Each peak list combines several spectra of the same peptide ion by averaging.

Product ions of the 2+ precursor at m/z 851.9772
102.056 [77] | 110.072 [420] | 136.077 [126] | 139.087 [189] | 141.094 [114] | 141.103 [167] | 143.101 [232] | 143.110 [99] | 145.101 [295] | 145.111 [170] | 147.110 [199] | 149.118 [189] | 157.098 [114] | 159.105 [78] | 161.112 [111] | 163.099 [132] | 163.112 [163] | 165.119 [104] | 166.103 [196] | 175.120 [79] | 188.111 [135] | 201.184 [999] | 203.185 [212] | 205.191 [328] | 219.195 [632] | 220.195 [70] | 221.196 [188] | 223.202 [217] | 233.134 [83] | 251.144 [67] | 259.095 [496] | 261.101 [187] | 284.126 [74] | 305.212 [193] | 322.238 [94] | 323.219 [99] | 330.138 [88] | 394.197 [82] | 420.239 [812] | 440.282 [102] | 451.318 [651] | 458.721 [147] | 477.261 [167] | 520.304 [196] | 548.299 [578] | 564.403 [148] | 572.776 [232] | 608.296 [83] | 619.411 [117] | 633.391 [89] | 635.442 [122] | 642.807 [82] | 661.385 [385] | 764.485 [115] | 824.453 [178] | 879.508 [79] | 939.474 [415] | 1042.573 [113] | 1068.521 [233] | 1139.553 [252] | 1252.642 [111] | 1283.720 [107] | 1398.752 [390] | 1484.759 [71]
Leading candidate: (itraq8)-DGALYDEALK(itraq8) [99%]
Mods: an iTRAQ 8-plex tag on the N-terminus and an iTRAQ 8-plex tag on K10; Molecular formula: C62[13C]14H123N17[15N]2O24; Calculated monoisotopic mass: 1701.9399 Da; Share of listed intensity explained: 38%; Bonds covered: 9 of 9; Protein: Anaerobic glycerol-3-phosphate dehydrogenase subunit C (glpC, P0A996); Organism: Escherichia coli; Residues the ladder does not order: none
Identified fragments: 451.318 y1+; 564.403 y2+; 635.442 y3+; 764.485 y4+; 879.508 y5+; 1042.573 y6+; 1283.720 y9+; 420.239 b1+; 477.261 b2+; 548.299 b3+; 661.385 b4+; 824.453 b5+; 939.474 b6+; 1068.521 b7+; 1139.553 b8+; 1252.642 b9+; 520.304 a3+; 633.391 a4+; 102.056 imm(E); 136.077 imm(Y); 305.212 tag ion

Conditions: Source species: Escherichia coli. Tandem mass spectra were obtained by HCD.